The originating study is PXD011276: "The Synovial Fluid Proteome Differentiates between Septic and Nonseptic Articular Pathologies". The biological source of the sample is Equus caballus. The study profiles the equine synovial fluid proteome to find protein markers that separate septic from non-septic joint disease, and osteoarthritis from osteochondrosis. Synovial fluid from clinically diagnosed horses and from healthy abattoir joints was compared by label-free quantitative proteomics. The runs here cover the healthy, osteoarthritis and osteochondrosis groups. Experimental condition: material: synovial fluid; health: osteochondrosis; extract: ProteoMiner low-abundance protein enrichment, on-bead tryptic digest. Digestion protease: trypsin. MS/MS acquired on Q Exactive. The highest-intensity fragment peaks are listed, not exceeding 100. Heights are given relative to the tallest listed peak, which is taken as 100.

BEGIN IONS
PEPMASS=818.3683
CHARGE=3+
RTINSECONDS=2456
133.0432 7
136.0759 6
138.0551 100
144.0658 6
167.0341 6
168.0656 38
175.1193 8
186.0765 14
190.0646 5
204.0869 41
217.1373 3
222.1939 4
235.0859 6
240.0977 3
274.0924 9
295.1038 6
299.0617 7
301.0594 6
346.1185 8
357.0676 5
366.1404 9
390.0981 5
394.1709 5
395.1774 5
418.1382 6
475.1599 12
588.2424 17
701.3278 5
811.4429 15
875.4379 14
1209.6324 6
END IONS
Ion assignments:
  175.1193 y1
  875.4379 y7
  346.1185 b2
  475.1599 b3
  588.2424 b4
  701.3278 b5
  811.4429 y7-CH4SO
  190.0646 a1
  133.0432 imm. C(cam)
ID: (+57.02)-C(+57.02)QEILSVDC(+57.02)STNNPSQM(+15.99)QLR
Match probability: 35%
Alternatives: n/a
Precursor neutral mass: 2452.083 Da